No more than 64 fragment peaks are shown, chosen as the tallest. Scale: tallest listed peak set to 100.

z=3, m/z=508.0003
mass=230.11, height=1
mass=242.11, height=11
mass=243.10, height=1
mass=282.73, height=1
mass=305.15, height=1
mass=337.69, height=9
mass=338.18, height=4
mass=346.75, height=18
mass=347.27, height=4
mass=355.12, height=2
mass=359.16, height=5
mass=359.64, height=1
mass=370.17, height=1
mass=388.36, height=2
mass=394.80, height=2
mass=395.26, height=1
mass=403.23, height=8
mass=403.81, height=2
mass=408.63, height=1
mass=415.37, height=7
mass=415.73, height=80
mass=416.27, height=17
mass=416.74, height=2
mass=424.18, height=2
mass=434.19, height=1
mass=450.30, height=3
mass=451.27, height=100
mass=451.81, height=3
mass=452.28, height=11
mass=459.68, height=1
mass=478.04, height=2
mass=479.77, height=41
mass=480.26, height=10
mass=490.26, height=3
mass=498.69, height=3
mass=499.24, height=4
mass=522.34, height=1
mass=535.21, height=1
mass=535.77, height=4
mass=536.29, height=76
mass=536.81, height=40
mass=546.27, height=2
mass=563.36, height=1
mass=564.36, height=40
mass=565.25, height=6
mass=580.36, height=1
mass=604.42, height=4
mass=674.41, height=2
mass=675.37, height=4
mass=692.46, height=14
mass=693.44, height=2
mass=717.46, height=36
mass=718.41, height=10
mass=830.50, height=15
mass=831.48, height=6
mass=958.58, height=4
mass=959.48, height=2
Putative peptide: (+304.21)-DLALIQLK(+304.21)
Match confidence: 99%
Elemental formula: C58[13C]14H126N12[15N]4O18
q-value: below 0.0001
Source protein: Putative protease (KY5_3795, A0A291QBH1)
Protein positions: 173-180
Protein's organism: Streptomyces formicae
Neutral mass: 1520.979 Da
Order taken from the database: D1-A3
Assigned peaks:
mass=230.11, height=1 (unknown)
mass=242.11, height=11 (unknown)
mass=243.10, height=1 (unknown)
mass=282.73, height=1 (unknown)
mass=305.15, height=1 (unknown)
mass=337.69, height=9 (unknown)
mass=338.18, height=4 (unknown)
mass=346.75, height=18 (y3^2+)
mass=347.27, height=4 (unknown)
mass=355.12, height=2 (unknown)
mass=359.16, height=5 (b4^2+)
mass=359.64, height=1 (unknown)
mass=370.17, height=1 (unknown)
mass=388.36, height=2 (unknown)
mass=394.80, height=2 (unknown)
mass=395.26, height=1 (unknown)
mass=403.23, height=8 (y4^2+)
mass=403.81, height=2 (unknown)
mass=408.63, height=1 (unknown)
mass=415.37, height=7 (unknown)
mass=415.73, height=80 (b5^2+)
mass=416.27, height=17 (unknown)
mass=416.74, height=2 (unknown)
mass=424.18, height=2 (unknown)
mass=434.19, height=1 (unknown)
mass=450.30, height=3 (unknown)
mass=451.27, height=100 (y1)
mass=451.81, height=3 (unknown)
mass=452.28, height=11 (unknown)
mass=459.68, height=1 (unknown)
mass=478.04, height=2 (unknown)
mass=479.77, height=41 (b6^2+)
mass=480.26, height=10 (unknown)
mass=490.26, height=3 (unknown)
mass=498.69, height=3 (unknown)
mass=499.24, height=4 (unknown)
mass=522.34, height=1 (unknown)
mass=535.21, height=1 (unknown)
mass=535.77, height=4 (unknown)
mass=536.29, height=76 (b7^2+)
mass=536.81, height=40 (unknown)
mass=546.27, height=2 (unknown)
mass=563.36, height=1 (unknown)
mass=564.36, height=40 (y2)
mass=565.25, height=6 (y2 iso1)
mass=580.36, height=1 (unknown)
mass=604.42, height=4 (b3)
mass=674.41, height=2 (unknown)
mass=675.37, height=4 (y3-NH3)
mass=692.46, height=14 (y3)
mass=693.44, height=2 (y3 iso1)
mass=717.46, height=36 (b4)
mass=718.41, height=10 (b4 iso1)
mass=830.50, height=15 (b5)
mass=831.48, height=6 (b5 iso1)
mass=958.58, height=4 (b6)
mass=959.48, height=2 (b6 iso1)

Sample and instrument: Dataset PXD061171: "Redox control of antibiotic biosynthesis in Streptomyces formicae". The biological source of the sample is Streptomyces formicae. Experimental condition: material: whole-cell biomass; medium: SFM agar; time: 5 days growth. The protease here was trypsin. Acquired on Orbitrap Eclipse with CID. The fragment scans are low resolution (about ±0.5 m/z).